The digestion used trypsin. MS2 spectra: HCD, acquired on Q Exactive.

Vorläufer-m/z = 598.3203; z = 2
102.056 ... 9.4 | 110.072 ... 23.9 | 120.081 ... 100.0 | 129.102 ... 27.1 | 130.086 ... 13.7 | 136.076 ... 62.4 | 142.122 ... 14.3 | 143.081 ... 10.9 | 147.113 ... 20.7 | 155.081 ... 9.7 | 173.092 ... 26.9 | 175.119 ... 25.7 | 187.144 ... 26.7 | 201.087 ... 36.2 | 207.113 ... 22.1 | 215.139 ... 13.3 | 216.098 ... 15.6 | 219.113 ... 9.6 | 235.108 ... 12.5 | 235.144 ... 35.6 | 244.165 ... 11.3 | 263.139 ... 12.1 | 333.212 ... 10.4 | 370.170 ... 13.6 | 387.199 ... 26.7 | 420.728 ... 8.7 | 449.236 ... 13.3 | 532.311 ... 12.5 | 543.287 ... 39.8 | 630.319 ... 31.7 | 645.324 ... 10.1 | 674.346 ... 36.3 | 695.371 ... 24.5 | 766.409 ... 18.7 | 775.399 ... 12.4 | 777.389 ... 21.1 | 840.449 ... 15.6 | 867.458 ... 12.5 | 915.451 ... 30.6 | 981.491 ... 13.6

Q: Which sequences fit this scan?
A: {"LTNTAYAQSVK": 0.99}

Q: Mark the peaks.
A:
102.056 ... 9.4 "none" | 110.072 ... 23.9 "none" | 120.081 ... 100.0 "none" | 129.102 ... 27.1 "y1-H2O" | 130.086 ... 13.7 "y1-NH3" | 136.076 ... 62.4 "imm Y" | 142.122 ... 14.3 "none" | 143.081 ... 10.9 "none" | 147.113 ... 20.7 "y1" | 155.081 ... 9.7 "none" | 173.092 ... 26.9 "none" | 175.119 ... 25.7 "none" | 187.144 ... 26.7 "a2" | 201.087 ... 36.2 "none" | 207.113 ... 22.1 "none" | 215.139 ... 13.3 "b2" | 216.098 ... 15.6 "none" | 219.113 ... 9.6 "none" | 235.108 ... 12.5 "none" | 235.144 ... 35.6 "none" | 244.165 ... 11.3 "none" | 263.139 ... 12.1 "none" | 333.212 ... 10.4 "y3" | 370.170 ... 13.6 "none" | 387.199 ... 26.7 "none" | 420.728 ... 8.7 "none" | 449.236 ... 13.3 "none" | 532.311 ... 12.5 "y5" | 543.287 ... 39.8 "none" | 630.319 ... 31.7 "none" | 645.324 ... 10.1 "none" | 674.346 ... 36.3 "none" | 695.371 ... 24.5 "y6" | 766.409 ... 18.7 "y7" | 775.399 ... 12.4 "none" | 777.389 ... 21.1 "none" | 840.449 ... 15.6 "none" | 867.458 ... 12.5 "y8" | 915.451 ... 30.6 "none" | 981.491 ... 13.6 "y9"

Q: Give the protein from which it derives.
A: Large ribosomal subunit protein mL46 (mRpL46, Q9W086), residues 244 to 254.

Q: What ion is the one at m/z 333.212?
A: The identity of the m/z 333.212 peak is y3: the last 3 residues (SVK), charge 1+.